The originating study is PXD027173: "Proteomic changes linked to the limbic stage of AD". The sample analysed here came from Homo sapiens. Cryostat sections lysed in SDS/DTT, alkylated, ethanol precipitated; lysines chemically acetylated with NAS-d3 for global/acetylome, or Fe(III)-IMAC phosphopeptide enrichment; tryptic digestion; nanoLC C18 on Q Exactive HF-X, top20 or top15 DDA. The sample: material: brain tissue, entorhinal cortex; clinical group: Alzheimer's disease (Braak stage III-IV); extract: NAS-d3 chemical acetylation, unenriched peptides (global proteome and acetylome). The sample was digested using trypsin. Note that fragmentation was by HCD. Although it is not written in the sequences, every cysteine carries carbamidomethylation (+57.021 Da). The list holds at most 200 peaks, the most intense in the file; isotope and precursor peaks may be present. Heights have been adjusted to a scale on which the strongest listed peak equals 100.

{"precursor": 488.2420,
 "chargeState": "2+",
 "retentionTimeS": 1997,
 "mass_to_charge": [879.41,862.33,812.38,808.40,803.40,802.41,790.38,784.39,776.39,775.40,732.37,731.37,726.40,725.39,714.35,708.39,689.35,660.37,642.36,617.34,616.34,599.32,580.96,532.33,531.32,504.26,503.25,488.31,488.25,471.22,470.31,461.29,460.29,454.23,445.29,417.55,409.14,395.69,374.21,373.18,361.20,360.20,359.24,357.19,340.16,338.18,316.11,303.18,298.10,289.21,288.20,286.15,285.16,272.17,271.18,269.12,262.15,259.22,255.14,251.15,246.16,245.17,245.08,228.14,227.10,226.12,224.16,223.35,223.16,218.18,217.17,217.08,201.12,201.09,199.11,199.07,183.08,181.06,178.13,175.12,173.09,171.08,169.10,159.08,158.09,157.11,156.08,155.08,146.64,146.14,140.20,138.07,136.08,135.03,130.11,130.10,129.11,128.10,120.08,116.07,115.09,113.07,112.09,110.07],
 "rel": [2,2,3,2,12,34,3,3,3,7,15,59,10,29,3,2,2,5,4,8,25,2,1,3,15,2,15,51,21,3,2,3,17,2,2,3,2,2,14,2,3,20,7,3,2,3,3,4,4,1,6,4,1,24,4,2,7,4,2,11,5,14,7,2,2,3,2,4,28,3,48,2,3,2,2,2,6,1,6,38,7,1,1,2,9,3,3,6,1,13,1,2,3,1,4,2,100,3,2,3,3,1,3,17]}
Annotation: {"112.09": "immonium R-NH3", "157.11": "y1-H2O", "158.09": "y1-NH3", "173.09": "a2", "175.12": "y1", "183.08": "b2-H2O", "201.09": "b2", "246.16": "y2", "298.10": "b3-H2O", "316.11": "b3", "359.24": "y3", "460.29": "y4", "461.29": "y4 iso1", "531.32": "y5", "532.33": "y5 iso1", "642.36": "y6-H2O", "660.37": "y6", "775.40": "y7"}
Interpretation: EADEATLAR
Chance of being right: 99%
Other candidates: none
Modified residues: none | Formula: C39H66N12O17 | Calculated mass: 974.4669 Da | Mass error: +2.6 ppm | Intensity explained: 16% | Backbone bonds with an ion: 7 of 8 | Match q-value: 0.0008 | Protein: Glial fibrillary acidic protein (GFAP, P14136) | Residues: 175-183 | Order not fixed by the main ion series: E1-A2